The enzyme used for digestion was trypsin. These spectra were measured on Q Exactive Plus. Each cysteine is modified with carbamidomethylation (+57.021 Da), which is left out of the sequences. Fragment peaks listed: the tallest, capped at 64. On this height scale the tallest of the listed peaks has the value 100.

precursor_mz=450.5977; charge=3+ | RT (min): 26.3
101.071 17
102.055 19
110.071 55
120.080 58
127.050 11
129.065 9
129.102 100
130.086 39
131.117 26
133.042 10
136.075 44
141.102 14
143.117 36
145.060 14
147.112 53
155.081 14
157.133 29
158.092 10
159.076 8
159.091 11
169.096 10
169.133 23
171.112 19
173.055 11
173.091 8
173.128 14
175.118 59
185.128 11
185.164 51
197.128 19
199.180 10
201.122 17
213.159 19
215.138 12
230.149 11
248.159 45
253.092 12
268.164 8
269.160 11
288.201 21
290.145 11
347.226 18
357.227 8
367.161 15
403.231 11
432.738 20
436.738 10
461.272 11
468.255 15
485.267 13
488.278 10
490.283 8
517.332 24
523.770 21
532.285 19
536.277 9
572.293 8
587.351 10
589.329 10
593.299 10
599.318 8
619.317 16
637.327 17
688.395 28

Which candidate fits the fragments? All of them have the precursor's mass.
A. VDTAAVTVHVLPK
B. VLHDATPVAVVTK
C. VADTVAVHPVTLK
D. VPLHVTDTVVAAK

B
Looking at matched b and y ions, we get 1 for A, 8 for B, 2 for C and 2 for D.

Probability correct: 0.99
Interpreted peaks: immonium H (110.071) | y1-H2O (129.102) | y1-NH3 (130.086) | y1 (147.112) | a2 (185.164) | b2 (213.159) | y4-NH3^2 (215.138) | y2-H2O (230.149) | y2 (248.159) | internal-PVA (268.164) | y3 (347.226) | y7^2 (357.227) | y5 (517.332) | b5 (536.277) | b6-H2O (619.317) | b6 (637.327)